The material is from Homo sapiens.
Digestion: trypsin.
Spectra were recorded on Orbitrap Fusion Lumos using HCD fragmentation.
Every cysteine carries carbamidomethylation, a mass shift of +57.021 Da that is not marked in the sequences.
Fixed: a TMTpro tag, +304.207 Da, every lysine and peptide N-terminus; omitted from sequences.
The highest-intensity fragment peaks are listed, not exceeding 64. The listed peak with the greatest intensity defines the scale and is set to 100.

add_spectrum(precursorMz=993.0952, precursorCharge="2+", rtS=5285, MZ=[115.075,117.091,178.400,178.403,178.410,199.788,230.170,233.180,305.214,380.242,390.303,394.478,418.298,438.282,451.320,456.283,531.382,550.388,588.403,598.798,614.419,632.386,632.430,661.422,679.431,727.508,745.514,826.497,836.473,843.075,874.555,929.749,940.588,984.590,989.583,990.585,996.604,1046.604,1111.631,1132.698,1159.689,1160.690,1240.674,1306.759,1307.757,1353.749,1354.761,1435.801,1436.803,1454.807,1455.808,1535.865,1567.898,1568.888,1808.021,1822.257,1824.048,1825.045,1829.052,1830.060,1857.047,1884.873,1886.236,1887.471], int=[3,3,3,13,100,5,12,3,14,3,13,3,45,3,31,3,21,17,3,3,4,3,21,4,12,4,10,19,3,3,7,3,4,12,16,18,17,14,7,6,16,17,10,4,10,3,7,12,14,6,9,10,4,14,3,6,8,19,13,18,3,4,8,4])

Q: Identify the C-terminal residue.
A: K, that is, lysine.

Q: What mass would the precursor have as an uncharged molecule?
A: 1984.176 Da, calculated as (m/z − 1.00728) × 2.

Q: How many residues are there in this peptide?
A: Peptide length = 12 residues.

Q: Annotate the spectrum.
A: 305.214 tag ion; 390.303 a1; 418.298 b1; 451.320 y1; 531.382 b2; 550.388 y2; 614.419 b3-H2O; 632.430 b3; 661.422 y3-H2O; 679.431 y3; 727.508 b4-H2O; 745.514 b4; 826.497 y4; 874.555 b5; 989.583 b6; 990.585 b6 isotope; 996.604 y6; 1046.604 b7; 1111.631 y7; 1159.689 b8; 1160.690 b8 isotope; 1240.674 y8; 1306.759 b9; 1353.749 y9; 1435.801 b10; 1436.803 y10-H2O; 1454.807 y10; 1455.808 y10 isotope; 1567.898 y11

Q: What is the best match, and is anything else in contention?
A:
* ILTIEDGIFEVK	99%

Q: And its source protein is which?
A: Heat shock-related 70 kDa protein 2 (HSPA2, P54652), residues 212 to 223; it is shared, with other genes numbering 1.

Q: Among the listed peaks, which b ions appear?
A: b1, b2, b3, b4, b5, b6, b7, b8, b9 and b10.